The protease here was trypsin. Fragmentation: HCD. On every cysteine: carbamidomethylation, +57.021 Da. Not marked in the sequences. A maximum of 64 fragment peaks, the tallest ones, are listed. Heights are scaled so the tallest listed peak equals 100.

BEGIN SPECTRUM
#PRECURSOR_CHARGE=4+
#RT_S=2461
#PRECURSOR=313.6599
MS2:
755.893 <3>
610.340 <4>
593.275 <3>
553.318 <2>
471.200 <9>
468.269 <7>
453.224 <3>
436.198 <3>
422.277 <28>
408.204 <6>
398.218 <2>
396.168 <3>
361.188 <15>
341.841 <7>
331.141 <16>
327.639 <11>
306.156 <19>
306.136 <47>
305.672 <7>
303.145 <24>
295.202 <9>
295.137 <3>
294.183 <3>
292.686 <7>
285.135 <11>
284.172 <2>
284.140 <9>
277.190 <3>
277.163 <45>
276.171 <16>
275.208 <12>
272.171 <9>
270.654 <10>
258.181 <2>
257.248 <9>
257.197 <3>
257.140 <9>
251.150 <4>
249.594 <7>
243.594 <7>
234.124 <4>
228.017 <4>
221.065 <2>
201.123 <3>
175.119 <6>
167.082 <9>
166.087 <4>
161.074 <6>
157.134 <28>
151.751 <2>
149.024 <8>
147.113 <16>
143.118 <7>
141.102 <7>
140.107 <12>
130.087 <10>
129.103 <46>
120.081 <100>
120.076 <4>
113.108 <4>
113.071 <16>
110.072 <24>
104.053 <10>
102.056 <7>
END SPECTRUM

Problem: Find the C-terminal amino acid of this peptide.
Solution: Lysine (K)

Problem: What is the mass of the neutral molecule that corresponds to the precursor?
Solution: 1250.610 Da; that is (m/z − 1.00728) times 4.

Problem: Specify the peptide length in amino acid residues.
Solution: It has 10 residues.

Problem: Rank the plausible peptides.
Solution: DLHFEGMFKK (99%)

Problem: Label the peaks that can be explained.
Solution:
| m/z | ion |
|---|---|
| 102.056 | immonium E |
| 104.053 | immonium M |
| 110.072 | immonium H |
| 120.081 | immonium F |
| 129.103 | y1-H2O |
| 130.087 | y1-NH3 |
| 147.113 | y1 |
| 201.123 | a2 |
| 257.197 | y2-H2O |
| 258.181 | y2-NH3 |
| 275.208 | y2 |
| 277.163 | y4++ |
| 305.672 | y5++ |
| 341.841 | y8+++ |
| 361.188 | y6-H2O++ |
| 398.218 | LHF internal |
| 422.277 | y3 |
| 471.200 | HFEG internal |
| 553.318 | y4 |
| 610.340 | y5 |

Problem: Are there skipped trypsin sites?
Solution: Count: 1. Location: after K9.

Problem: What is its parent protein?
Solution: ER membrane protein complex subunit 3 (EMC3, Q9P0I2, Homo sapiens), residues 245 to 254.